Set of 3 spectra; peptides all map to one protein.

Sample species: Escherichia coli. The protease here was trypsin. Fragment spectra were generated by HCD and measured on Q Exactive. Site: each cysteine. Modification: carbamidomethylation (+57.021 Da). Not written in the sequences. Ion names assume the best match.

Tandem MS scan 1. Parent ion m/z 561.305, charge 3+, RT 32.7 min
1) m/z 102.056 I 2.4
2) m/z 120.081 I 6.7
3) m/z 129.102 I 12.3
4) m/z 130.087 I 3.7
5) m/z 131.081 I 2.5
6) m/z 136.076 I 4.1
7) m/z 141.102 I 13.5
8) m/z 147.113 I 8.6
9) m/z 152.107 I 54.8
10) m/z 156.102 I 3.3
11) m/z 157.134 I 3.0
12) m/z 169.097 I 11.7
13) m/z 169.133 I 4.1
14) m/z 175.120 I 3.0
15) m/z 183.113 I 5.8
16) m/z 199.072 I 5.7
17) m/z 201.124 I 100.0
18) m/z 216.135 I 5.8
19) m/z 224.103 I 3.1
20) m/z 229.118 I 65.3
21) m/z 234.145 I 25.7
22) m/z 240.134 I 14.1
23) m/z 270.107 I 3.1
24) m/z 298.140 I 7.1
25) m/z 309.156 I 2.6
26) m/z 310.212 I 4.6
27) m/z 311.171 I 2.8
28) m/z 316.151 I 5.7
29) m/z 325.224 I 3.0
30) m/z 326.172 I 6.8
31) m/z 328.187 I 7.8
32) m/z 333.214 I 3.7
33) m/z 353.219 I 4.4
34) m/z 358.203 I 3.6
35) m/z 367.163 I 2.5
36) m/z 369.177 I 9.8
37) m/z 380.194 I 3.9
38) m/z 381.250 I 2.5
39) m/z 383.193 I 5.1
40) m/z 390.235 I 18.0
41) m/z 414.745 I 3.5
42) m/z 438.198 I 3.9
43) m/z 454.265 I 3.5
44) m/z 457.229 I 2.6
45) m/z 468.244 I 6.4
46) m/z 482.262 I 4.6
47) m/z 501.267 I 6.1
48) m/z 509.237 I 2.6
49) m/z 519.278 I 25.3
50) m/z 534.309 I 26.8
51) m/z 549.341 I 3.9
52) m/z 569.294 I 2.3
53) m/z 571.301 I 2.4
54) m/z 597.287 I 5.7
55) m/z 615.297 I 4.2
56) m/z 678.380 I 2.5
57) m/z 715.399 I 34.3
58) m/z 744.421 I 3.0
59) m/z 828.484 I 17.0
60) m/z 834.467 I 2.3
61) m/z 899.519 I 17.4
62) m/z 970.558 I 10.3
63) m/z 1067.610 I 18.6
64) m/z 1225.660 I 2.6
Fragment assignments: 147.113 -> y1 | 234.145 -> y2 | 333.214 -> y3 | 390.235 -> y4 | 519.278 -> y5 | 715.399 -> y6 | 358.203 -> y6²⁺ | 828.484 -> y7 | 414.745 -> y7²⁺ | 899.519 -> y8 | 970.558 -> y9 | 1067.610 -> y10 | 534.309 -> y10²⁺ | 229.118 -> b2 | 328.187 -> b3 | 457.229 -> b4 | 615.297 -> b6 | 129.102 -> y1-H2O | 130.087 -> y1-NH3 | 216.135 -> y2-H2O | 501.267 -> y5-H2O | 597.287 -> b6-H2O | 201.124 -> a2 | 141.102 -> int(AP-CO) | 169.097 -> int(AP) | 240.134 -> int(APA) | 298.140 -> int(VES-H2O) | 310.212 -> int(LK[Crotonyl]) | 311.171 -> int(APAA) | 316.151 -> int(VES) | 326.172 -> int(K[Crotonyl]E) | 353.219 -> int(PAAL) | 381.250 -> int(ALK[Crotonyl]) | 383.193 -> int(K[Crotonyl]EG) | 482.262 -> int(K[Crotonyl]EGV) | 549.341 -> int(PAALK[Crotonyl]) | 678.380 -> int(PAALK[Crotonyl]E) | 102.056 -> E immonium
Leading candidate: DLVESAPAALK[Crotonyl]EGVSK (high, 99%)

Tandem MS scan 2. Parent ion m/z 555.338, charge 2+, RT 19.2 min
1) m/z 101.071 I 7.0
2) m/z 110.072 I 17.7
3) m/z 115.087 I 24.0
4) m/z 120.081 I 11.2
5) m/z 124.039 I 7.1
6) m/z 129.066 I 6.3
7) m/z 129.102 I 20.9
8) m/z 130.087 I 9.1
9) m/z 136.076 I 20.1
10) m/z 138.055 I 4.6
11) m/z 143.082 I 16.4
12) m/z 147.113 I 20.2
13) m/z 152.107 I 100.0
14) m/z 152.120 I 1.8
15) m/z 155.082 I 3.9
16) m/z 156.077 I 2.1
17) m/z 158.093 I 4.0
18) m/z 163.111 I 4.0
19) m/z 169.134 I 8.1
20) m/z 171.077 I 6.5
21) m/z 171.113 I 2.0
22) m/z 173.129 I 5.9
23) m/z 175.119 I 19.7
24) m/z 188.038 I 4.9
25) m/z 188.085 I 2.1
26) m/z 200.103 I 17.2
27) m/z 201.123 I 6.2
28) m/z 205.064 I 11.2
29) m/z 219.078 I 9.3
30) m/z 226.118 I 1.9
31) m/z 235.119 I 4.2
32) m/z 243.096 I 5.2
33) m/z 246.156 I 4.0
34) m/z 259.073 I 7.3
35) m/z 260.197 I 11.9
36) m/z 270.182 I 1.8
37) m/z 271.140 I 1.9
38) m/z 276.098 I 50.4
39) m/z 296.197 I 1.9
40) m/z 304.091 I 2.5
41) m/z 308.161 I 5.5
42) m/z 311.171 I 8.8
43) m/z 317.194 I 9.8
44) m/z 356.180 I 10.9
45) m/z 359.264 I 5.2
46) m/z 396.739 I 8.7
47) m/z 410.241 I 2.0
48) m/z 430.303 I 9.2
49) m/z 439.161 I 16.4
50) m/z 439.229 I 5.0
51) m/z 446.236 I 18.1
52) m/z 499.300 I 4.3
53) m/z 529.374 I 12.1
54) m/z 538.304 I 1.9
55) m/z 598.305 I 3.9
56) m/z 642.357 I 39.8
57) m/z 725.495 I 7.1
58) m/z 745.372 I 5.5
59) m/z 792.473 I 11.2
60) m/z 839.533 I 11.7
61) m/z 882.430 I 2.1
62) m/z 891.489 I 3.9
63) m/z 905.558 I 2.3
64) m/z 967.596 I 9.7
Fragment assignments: 147.113 -> y1 | 260.197 -> y2 | 359.264 -> y3 | 430.303 -> y4 | 529.374 -> y5 | 725.495 -> y6 | 839.533 -> y7 | 967.596 -> y9 | 143.082 -> b2 | 200.103 -> b3 | 271.140 -> b4 | 129.102 -> y1-H2O | 130.087 -> y1-NH3 | 115.087 -> a2 | 270.182 -> int(VAV) | 410.241 -> int(NK[Crotonyl]V) | 439.229 -> int(GANK[Crotonyl])
Leading candidate: AAGANK[Crotonyl]VAVIK (high, 99%)

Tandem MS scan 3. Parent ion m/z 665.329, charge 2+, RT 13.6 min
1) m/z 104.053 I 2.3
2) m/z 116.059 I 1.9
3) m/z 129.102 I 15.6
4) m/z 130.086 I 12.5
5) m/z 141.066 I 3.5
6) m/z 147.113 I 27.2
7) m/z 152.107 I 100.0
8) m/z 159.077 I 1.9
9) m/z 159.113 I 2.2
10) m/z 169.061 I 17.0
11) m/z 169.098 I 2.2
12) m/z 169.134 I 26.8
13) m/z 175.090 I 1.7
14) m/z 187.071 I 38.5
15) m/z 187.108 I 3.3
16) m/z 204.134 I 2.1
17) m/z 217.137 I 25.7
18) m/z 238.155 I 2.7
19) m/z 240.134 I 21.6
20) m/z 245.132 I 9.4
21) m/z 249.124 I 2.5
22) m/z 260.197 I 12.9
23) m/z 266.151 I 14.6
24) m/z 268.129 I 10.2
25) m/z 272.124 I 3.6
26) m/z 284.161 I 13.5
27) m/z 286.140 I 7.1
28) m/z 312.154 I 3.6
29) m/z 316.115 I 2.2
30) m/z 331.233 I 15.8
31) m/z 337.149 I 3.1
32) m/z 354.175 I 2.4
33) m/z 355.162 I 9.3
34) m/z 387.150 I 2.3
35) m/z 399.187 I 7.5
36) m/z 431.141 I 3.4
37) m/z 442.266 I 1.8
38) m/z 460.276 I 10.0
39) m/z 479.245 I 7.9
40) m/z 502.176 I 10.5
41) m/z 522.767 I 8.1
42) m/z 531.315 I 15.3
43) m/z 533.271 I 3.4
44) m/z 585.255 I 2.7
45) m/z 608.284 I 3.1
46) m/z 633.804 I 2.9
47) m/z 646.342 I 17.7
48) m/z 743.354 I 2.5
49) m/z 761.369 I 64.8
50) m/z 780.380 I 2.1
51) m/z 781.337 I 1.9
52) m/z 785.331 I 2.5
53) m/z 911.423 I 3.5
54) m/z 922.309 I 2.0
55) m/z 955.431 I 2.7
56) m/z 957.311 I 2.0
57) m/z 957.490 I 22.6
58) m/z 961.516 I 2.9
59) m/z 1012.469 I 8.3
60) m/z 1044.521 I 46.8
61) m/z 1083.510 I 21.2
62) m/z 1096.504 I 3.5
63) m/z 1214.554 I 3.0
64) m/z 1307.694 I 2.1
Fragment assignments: 147.113 -> y1 | 260.197 -> y2 | 331.233 -> y3 | 460.276 -> y4 | 531.315 -> y5 | 646.342 -> y6 | 761.369 -> y7 | 957.490 -> y8 | 479.245 -> y8²⁺ | 1044.521 -> y9 | 522.767 -> y9²⁺ | 187.071 -> b2 | 286.140 -> b3 | 129.102 -> y1-H2O | 130.086 -> y1-NH3 | 442.266 -> y4-H2O | 743.354 -> y7-H2O | 169.061 -> b2-H2O | 268.129 -> b3-H2O | 355.162 -> b4-H2O | 781.337 -> b7-H2O | 159.077 -> a2 | 159.113 -> int(VS-CO) | 169.098 -> int(VS-H2O) | 187.108 -> int(VS) | 266.151 -> int(SK[Crotonyl]-H2O) | 272.124 -> int(AEA) | 284.161 -> int(SK[Crotonyl]) | 312.154 -> int(K[Crotonyl]D) | 316.115 -> int(DAE) | 387.150 -> int(DAEA) | 399.187 -> int(SK[Crotonyl]D) | 431.141 -> int(DDAE)
Leading candidate: EGVSK[Crotonyl]DDAEALK (high, 99%)

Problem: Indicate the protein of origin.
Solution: Large ribosomal subunit protein bL12 (rplL, P0A7K4).

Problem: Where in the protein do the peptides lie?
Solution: AAGANKVAVIK (61-71), DLVESAPAALKEGVSK (86-101), EGVSKDDAEALK (97-108).

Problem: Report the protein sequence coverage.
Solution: 28% of the protein: 34 of 121 residues.